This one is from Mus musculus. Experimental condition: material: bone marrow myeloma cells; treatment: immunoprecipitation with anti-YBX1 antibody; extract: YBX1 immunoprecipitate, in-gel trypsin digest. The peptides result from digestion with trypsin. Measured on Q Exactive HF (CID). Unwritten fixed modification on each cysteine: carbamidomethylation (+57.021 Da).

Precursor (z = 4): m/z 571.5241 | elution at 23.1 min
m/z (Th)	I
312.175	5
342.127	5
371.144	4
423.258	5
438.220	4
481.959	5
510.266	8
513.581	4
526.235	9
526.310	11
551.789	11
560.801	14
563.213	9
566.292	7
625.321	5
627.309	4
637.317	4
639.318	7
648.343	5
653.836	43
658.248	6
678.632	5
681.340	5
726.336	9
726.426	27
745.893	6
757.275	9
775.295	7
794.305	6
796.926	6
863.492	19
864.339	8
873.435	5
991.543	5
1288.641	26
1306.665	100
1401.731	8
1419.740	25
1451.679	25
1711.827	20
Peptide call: [+43.0058]-STAMEETAIWEQHTVTLHR (moderate, 75%) or anything else (very weak, 25%)
Neutral mass: 2282.067 Da
Peak identities: 312.175 (y2); 526.310 (y4); 726.426 (y6); 863.492 (y7); 991.543 (y8); 560.801 (y9(2+)); 1306.665 (y10); 653.836 (y10(2+)); 1419.740 (y11); 745.893 (y12(2+)); 563.213 (b5); 864.339 (b8); 551.789 (y9-18(2+)); 1401.731 (y11-18); 775.295 (b7-18)